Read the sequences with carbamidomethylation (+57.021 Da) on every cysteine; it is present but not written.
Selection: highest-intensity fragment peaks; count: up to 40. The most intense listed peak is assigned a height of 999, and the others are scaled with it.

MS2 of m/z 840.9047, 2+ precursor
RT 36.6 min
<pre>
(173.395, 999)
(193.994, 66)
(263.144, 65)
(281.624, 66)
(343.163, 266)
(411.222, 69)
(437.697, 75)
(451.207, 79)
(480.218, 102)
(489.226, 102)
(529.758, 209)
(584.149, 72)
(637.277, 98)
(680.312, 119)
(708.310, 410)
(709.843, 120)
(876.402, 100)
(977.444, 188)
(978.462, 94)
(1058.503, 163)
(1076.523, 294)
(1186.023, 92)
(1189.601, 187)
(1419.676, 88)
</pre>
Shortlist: {"GHGAGAGEAPATVLNDIM": 0.90}
Mods: none | Elemental formula: C70H113N21O25S | Calculated mass: 1679.7937 Da | Mass error: +0.7 ppm | Explained intensity: 61% | Backbone bonds with an ion: 8 of 17 | Protein: Glutathione-independent formaldehyde dehydrogenase (fdhA, A0A0D8FW21) | Position in protein: 278-295 | Organism: Ferrimicrobium acidiphilum | Order not shown by the fragments: G1-A6, G7-E8, P10-A11, N15-D16, I17-M18
Fragment assignments: 263.14 = y2, 343.16 = LND internal, 451.21 = b6, 480.22 = b12-H2O(2+), 489.23 = b12(2+), 529.76 = b13-H2O(2+), 637.28 = b8, 680.31 = a9, 708.31 = b9, 709.84 = b16(2+), 876.40 = b11, 977.44 = b12, 1058.50 = b13-H2O, 1076.52 = b13, 1189.60 = b14

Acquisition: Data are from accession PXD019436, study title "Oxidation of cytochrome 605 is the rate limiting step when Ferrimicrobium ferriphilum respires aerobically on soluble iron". Origin (species): Ferrimicrobium acidiphilum DSM 19497. Recorded for this sample: run type: fraction series; strain: DSM 19497; material: cells; fraction: basic reverse phase fraction 07. Protease for the digest: trypsin. Fragment spectra were generated by HCD and measured on Orbitrap Fusion.